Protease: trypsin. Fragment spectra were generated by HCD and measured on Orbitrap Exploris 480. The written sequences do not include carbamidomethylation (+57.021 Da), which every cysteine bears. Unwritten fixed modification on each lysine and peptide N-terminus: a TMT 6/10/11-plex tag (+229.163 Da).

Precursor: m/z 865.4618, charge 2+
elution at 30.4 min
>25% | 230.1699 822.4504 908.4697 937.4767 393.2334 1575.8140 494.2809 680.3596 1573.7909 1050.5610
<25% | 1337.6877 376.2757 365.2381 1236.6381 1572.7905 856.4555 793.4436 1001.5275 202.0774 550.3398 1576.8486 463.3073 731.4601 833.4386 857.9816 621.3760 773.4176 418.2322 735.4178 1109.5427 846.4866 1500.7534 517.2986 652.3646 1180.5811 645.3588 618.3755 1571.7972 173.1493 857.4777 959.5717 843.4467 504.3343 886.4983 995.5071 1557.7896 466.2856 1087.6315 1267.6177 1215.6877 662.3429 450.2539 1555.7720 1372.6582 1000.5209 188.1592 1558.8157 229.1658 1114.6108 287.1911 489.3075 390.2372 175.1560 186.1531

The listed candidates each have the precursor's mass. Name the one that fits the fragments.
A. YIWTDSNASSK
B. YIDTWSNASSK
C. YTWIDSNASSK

Option C. Match counts for b and y ions: 15 for A, 13 for B and 19 for C.

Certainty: confident
Interpreted peaks: y1 376.2757, y2 463.3073, y3 550.3398, y4 621.3760, y5 735.4178, y6 822.4504, y7 937.4767, y8 1050.5610, y9 1236.6381, y10 1337.6877, b1 393.2334, b2 494.2809, b3 680.3596, b4 793.4436, b5 908.4697, b6 995.5071, b7 1109.5427, b8 1180.5811, b9 1267.6177, b3-H2O 662.3429, a1 365.2381, a2 466.2856, a3 652.3646, precursor-H2O++ 856.4555, tag ion 230.1699